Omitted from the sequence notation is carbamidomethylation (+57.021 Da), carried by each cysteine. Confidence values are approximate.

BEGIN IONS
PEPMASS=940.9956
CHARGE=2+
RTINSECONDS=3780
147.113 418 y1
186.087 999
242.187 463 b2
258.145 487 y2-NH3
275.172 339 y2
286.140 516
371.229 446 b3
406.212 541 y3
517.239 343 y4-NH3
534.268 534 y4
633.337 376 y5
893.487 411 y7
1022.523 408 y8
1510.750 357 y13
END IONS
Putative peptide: LKETSSNVEFLVQMQK
Assignment confidence: very strong, 99%
Chemical formula: C82H137N21O27S
Theoretical neutral mass: 1879.9713 Da
Explained intensity: 77%
Bonds covered: 9 of 15
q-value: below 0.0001
Measured neutral mass: 1879.977 Da

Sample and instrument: The origin of the sample is Microbacterium sp. LEw-1055. The digestion used trypsin. The instrument was Q Exactive HF.